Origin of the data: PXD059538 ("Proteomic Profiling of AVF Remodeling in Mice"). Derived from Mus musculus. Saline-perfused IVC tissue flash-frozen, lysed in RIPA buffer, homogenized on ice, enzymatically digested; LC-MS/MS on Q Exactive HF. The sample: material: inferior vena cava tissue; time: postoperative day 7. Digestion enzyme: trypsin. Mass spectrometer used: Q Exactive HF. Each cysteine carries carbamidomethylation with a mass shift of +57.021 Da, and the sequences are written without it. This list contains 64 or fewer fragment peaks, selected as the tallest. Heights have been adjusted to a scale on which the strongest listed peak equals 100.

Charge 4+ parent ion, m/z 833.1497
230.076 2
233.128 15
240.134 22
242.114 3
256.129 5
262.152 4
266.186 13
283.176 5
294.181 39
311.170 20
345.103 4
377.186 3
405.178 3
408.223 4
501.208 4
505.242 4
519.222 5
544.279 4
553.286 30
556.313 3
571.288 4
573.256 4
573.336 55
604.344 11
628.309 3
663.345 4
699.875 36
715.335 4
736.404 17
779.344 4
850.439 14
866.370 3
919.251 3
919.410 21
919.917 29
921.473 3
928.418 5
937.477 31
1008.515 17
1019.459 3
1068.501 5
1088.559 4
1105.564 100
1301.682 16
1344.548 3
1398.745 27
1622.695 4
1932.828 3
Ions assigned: internal PAA at 240.13 | internal SGP at 242.11 | internal PAS at 256.13 | y2 at 262.15 | internal PPV at 294.18 | internal PAAA at 311.17 | a4 at 377.19 | b4 at 405.18 | internal PAAAP at 408.22 | b5-H2O at 501.21 | b5 at 519.22 | y10-H2O^2 at 544.28 | y10^2 at 553.29 | y5-NH3 at 556.31 | internal PYPAAA at 571.29 | y5 at 573.34 | y13^2 at 699.88 | y6 at 736.40 | b7 at 779.34 | y7 at 850.44 | b8 at 866.37 | y8 at 937.48 | y9 at 1008.52 | y10 at 1105.56 | y12 at 1301.68 | b13-NH3 at 1344.55 | y13 at 1398.75
Candidates, best first: {"GPYSNPYSTSYSGPYPAAAPPVPASNYPTISR": 0.90}
Intensity explained: 76%
Bonds covered: 13 of 31
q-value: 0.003
Measured neutral mass: 3328.570 Da